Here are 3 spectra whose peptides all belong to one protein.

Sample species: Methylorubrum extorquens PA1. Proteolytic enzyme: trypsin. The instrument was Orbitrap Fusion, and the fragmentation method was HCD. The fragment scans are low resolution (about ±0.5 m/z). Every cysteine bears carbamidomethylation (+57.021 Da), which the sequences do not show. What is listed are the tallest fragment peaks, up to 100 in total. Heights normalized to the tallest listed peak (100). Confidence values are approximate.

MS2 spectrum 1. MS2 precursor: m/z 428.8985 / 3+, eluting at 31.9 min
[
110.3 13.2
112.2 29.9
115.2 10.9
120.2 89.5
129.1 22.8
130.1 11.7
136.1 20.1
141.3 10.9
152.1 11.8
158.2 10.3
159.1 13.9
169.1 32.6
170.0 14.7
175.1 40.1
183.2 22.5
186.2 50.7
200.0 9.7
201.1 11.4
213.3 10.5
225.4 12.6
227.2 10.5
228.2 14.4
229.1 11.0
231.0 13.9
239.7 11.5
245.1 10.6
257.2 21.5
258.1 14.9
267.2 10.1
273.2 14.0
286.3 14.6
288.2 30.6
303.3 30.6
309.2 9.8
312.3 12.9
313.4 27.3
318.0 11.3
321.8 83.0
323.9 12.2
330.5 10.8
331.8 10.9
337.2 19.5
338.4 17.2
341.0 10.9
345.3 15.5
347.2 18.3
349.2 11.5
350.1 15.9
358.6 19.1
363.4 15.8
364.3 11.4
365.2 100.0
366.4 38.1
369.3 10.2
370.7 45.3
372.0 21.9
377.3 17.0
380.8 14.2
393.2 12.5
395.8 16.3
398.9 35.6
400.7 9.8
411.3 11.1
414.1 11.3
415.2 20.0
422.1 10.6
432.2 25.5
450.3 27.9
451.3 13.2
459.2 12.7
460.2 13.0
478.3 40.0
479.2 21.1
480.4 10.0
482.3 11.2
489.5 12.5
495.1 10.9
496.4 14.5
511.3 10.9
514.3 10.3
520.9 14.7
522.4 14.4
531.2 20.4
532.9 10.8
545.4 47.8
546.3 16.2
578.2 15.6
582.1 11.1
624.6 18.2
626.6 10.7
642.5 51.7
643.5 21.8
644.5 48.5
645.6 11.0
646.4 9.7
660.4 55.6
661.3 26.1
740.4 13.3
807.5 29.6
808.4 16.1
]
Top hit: RAHLFDLEQR, probability 99%
Peak labels: y1 175.1 | y2 303.3 | y3 432.2 | y4 545.4 | y5 660.4 | y6 807.5 | b2 228.2 | b3 365.2 | b4 478.3 | b5(2+) 313.4 | b6 740.4 | b6(2+) 370.7 | y1-NH3 158.2 | y3-NH3 415.2 | a1 129.1 | a3 337.2 | immonium F 120.2 | y4 13C 546.3 | y5 13C 661.3 | y6 13C 808.4

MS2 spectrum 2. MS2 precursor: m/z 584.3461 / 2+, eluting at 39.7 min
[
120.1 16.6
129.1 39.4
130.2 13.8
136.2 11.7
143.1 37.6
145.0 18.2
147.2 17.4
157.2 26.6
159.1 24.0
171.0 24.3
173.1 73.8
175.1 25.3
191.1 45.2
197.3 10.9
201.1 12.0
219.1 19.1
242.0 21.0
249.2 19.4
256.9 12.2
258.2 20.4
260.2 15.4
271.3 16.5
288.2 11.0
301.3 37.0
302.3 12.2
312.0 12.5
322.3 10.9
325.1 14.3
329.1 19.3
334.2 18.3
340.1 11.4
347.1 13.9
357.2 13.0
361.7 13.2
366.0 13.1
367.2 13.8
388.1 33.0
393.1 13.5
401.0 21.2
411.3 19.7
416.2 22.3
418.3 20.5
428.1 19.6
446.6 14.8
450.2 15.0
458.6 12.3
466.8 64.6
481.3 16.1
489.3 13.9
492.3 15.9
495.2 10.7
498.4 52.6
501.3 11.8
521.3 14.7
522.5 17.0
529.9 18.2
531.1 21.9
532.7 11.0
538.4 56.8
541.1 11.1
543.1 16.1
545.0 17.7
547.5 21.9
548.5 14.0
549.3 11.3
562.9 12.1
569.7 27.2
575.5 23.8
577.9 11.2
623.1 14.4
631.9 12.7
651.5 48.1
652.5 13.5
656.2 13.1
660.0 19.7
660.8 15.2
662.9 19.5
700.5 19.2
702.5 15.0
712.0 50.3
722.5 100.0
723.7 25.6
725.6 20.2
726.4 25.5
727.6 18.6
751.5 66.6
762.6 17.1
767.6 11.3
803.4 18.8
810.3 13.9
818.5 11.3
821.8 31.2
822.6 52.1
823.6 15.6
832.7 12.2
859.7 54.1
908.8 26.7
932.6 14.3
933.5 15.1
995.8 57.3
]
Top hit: ATSSVALHILR, probability 99%
Peak labels: y1 175.1 | y2 288.2 | y4 538.4 | y5 651.5 | y6 722.5 | y7 821.8 | y9 995.8 | y9(2+) 498.4 | b2 173.1 | b3 260.2 | b4 347.1 | y1-H2O 157.2 | b4-H2O 329.1 | precursor-H2O(2+) 575.5 | y5 13C 652.5 | y6 13C 723.7

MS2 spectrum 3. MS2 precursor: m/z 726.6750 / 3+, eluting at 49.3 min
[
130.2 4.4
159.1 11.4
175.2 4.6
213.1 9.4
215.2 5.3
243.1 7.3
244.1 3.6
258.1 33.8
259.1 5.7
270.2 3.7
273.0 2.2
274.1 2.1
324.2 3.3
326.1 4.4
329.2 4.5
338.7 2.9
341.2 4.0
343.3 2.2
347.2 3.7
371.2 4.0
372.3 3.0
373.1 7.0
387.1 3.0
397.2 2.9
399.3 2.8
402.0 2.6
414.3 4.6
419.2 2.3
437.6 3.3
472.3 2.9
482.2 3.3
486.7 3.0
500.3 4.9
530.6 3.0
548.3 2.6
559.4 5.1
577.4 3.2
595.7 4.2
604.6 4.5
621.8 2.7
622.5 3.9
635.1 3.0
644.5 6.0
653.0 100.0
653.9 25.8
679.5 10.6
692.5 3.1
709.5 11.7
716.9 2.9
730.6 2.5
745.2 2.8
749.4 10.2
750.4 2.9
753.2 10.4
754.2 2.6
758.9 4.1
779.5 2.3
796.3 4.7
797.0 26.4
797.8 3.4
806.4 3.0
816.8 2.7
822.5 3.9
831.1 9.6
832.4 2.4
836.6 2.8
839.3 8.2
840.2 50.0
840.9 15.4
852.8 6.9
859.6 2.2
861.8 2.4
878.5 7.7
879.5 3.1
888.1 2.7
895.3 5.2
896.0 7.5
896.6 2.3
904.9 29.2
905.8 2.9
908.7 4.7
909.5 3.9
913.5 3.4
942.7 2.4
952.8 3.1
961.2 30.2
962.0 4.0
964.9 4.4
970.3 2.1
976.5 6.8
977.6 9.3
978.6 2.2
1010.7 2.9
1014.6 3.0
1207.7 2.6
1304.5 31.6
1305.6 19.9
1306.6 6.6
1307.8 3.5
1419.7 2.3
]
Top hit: TGVLESSSIPCAHCGGSGFVR, probability 99%
Peak labels: y1 175.2 | y7 679.5 | y8 839.3 | y9 976.5 | y11 1207.7 | y12 1304.5 | y12(2+) 653.0 | y13(2+) 709.5 | y14(2+) 753.2 | y16(2+) 840.2 | y17(2+) 904.9 | y18(2+) 961.2 | b2 159.1 | b3 258.1 | b4 371.2 | b5 500.3 | y16-H2O(2+) 831.1 | y12 13C 1305.6

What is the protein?
Ribonuclease E (rne, A0AAX3WBP7).

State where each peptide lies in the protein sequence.
TGVLESSSIPCAHCGGSGFVR (662-682), ATSSVALHILR (683-693), RAHLFDLEQR (724-733).

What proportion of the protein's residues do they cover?
Sequence coverage is 4% (42 of 1049 residues).